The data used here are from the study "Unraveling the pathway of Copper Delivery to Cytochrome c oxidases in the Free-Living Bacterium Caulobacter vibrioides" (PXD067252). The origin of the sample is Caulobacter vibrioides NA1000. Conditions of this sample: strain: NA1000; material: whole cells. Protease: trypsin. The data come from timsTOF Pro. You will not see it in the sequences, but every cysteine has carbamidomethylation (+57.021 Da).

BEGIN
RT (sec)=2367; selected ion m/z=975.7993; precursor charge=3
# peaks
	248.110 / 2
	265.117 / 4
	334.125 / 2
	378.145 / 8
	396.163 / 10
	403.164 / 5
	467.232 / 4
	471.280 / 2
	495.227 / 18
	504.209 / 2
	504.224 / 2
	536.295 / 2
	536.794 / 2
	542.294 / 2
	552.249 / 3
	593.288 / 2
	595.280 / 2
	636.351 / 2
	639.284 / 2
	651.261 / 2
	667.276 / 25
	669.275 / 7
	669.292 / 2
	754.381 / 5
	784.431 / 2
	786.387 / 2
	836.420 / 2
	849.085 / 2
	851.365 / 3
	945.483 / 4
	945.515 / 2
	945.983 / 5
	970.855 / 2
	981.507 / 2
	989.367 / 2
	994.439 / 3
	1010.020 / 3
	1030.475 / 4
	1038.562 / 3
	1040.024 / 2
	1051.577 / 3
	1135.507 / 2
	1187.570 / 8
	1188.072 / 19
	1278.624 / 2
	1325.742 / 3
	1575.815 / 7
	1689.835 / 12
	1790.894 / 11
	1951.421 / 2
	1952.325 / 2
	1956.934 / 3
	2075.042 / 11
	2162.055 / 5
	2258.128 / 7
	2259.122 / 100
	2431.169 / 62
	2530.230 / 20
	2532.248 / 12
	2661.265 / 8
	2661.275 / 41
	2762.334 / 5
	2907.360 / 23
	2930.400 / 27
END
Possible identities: {"YTMVGDPSGQVTNN[Deamidated]FEIMRPGVGLADR": "65%", "YTMVGDPSGQVTN[Deamidated]NFEIMRPGVGLADR": "25%"}
The peaks do not settle the modification site.
Protein match: Alkyl hydroperoxide reductase C (CCNA_03012, A0A0H3CDP2)
Fragment ions (best match): 784.431: y8 | 536.295: y10++ | 1575.815: y14 | 1689.835: y15 | 1790.894: y16 | 945.483: y17++ | 2075.042: y19 | 2162.055: y20 | 2259.122: y21 | 1187.570: y22++ | 2431.169: y23 | 2530.230: y24 | 2661.275: y25 | 2762.334: y26 | 265.117: b2 | 396.163: b3 | 495.227: b4 | 552.249: b5 | 667.276: b6 | 851.365: b8 | 1135.507: b11 | 836.420: y15-H2O++ | 378.145: b3-H2O | 467.232: a4 | 639.284: a6 | 403.164: int MVGD | 536.794: y10++ 13C | 945.983: y17++ 13C | 1188.072: y22++ 13C